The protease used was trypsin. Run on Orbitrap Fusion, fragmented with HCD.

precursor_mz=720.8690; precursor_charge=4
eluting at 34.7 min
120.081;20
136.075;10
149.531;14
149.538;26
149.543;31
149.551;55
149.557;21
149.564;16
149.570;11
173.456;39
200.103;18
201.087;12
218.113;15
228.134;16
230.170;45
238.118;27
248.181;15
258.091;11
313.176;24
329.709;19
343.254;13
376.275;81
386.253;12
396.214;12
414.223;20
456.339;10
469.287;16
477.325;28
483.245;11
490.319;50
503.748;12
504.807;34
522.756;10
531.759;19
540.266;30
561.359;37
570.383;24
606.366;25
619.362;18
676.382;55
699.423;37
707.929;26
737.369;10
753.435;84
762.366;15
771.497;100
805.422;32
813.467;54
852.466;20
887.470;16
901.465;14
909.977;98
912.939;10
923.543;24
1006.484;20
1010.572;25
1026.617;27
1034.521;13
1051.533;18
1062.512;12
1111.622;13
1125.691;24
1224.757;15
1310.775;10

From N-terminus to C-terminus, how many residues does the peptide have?
It contains 18 residues.

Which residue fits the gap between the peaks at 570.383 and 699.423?
Subtraction gives 129.040, which matches the residue mass of glutamate (E) (129.043).

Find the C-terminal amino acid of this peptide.
K (lysine).

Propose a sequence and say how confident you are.
[TMT6plex]-LLNENPFK[TMT6plex]C[Carbamidomethyl]EDPC[Carbamidomethyl]EGENK[TMT6plex] (0.99)

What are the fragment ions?
immonium F 120.08
tag ion 230.17
b1 343.25
y1 376.28
b2 456.34
y2 490.32
y7-H2O^2 522.76
y7^2 531.76
b3 570.38
y3 619.36
y4 676.38
b4 699.42
b8^2 707.93
internal K[TMT6plex]C[Carbamidomethyl]ED 762.37
y5 805.42
b5 813.47
b10^2 852.47
b11-NH3^2 901.47
b11^2 909.98
internal PFK[TMT6plex]C[Carbamidomethyl]ED 1006.48
y7 1062.51